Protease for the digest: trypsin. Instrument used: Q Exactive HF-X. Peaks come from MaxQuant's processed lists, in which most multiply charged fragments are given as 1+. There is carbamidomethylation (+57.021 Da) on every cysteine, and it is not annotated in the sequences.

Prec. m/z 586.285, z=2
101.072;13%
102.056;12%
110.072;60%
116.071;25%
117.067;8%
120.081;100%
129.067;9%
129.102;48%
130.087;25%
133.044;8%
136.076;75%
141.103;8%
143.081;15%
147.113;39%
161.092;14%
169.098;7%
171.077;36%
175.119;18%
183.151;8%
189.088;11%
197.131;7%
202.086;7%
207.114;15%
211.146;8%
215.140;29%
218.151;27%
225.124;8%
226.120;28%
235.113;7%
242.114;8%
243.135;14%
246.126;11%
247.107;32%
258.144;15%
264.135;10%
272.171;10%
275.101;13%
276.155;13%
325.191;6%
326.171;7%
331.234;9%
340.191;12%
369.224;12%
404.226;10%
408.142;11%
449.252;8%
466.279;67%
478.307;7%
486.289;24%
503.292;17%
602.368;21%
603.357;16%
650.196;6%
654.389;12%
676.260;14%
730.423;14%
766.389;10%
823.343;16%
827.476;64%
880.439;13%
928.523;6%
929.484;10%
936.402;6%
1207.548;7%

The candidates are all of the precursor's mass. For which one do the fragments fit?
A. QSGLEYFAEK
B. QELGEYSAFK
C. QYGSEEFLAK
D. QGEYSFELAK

C fits best. Count the b and y ions that match: 2 for A, 1 for B, 5 for C and 3 for D.

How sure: very strong
Fragment matches:
| m/z | ion |
|---|---|
| 147.113 | y1 |
| 218.151 | y2 |
| 331.234 | y3 |
| 478.307 | y4 |
| 880.439 | y8 |
| 129.102 | y1-H2O |
| 130.087 | y1-NH3 |
| 275.101 | b2-NH3 |
| 676.260 | b6-H2O |
| 936.402 | b8-H2O |
| 101.072 | a1 |
| 264.135 | a2 |
| 102.056 | imm. E |
| 120.081 | imm. F |
| 136.076 | imm. Y |